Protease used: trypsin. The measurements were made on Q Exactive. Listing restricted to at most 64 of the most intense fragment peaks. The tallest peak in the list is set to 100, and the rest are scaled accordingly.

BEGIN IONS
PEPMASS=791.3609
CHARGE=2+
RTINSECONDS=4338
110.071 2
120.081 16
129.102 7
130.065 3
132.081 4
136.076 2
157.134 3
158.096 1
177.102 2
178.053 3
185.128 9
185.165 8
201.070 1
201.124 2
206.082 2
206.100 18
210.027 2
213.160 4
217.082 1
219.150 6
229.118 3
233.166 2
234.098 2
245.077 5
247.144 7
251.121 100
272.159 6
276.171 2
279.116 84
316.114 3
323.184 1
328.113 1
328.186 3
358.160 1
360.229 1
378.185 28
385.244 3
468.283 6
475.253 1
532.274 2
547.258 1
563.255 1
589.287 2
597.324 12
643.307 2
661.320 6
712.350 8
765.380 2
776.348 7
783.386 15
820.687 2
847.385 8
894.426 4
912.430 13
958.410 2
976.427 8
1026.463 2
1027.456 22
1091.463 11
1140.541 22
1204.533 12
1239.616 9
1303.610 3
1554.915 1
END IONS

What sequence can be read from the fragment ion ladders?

A precursor at m/z 791.3609 with charge 2+ means a neutral mass of 1580.707 Da.

Stepping through the y ions from the C-terminus, beginning from water plus a proton (19.018):
y1 185.128: +166.110 = R(+10.01)
y2 272.159: +87.031 = S
y3 385.244: +113.085 = L/I
y4 532.274: +147.030 = M(+15.99)
y5 661.320: +129.046 = E
y6 776.348: +115.028 = D
y7 847.385: +71.037 = A
y8 976.427: +129.042 = E
y9 1091.463: +115.036 = D
y10 1204.533: +113.070 = L/I
y11 1303.610: +99.077 = V
Final y -> MH+: 278.10 = a gap, perhaps D + Y, or F + M

We read the b series from the N-terminus, starting from a proton (1.007):
b2 279.116: +278.109 = a gap, perhaps D + Y, or F + M
b3 378.185: +99.069 = V

Putting the steps together: <gap 278.109>VLDEADEM[Oxidation]LSR[Label:13C(6)15N(4)]. This is not a full sequence. L is written for L/I.

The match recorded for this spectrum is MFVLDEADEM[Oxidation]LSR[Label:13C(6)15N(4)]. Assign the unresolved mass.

278.109 Da is MF, whose residues add up to 278.109.
Calculated mass 1580.709 Da; observed 1580.707 Da.

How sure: confident, 99%
Matched peaks: 185.128 = y1; 272.159 = y2; 385.244 = y3; 532.274 = y4; 661.320 = y5; 776.348 = y6; 847.385 = y7; 976.427 = y8; 1091.463 = y9; 1204.533 = y10; 1303.610 = y11; 279.116 = b2; 378.185 = b3; 468.283 = y4-64; 597.324 = y5-64; 643.307 = y5-18; 712.350 = y6-64; 783.386 = y7-64; 912.430 = y8-64; 958.410 = y8-18; 1027.456 = y9-64; 1140.541 = y10-64; 1239.616 = y11-64; 251.121 = a2; 185.165 = internal VL-28; 201.124 = internal LS; 213.160 = internal VL; 217.082 = internal DE-28; 219.150 = internal FV-28; 229.118 = internal LD; 245.077 = internal DE; 247.144 = internal FV; 316.114 = internal DEA; 328.186 = internal VLD; 358.160 = internal LDE; 360.229 = internal FVL; 475.253 = internal FVLD; 120.081 = imm. F